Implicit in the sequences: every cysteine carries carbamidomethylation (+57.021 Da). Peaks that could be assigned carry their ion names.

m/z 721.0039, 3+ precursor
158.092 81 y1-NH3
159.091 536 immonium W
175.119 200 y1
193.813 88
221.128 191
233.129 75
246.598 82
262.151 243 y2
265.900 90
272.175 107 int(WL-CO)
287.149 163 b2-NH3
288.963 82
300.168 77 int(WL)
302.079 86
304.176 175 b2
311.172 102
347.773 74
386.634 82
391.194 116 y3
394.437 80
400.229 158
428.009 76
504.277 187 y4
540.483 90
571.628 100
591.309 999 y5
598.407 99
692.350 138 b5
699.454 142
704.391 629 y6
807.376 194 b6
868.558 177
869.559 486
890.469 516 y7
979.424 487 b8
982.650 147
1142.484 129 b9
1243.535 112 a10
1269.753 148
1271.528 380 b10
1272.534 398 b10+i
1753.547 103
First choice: FRPYQDGDYEWLSIESR
Confidence in the match: 99%
Mods: none
Elemental formula: C98H137N25O31
Calculated mass: 2159.9912 Da
Precursor error: -0.6 ppm
Cleavages seen: 12 of 16
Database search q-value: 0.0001
Protein match: Metalloendopeptidase (LOC115580127, A0A671UHR6)
Taxon: Sparus aurata
Precursor neutral mass: 2159.990 Da
Residues whose order the peaks leave open: F1-R2, P3-Q5, G7-D8

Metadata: The sample derives from Sparus aurata. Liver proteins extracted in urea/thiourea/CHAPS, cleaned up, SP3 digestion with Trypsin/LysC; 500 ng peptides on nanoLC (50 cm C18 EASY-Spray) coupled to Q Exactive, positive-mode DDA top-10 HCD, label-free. The sample: material: liver; trial: overcrowding; time: 54 days. Proteolysis: trypsin. Note that the instrument was Q Exactive.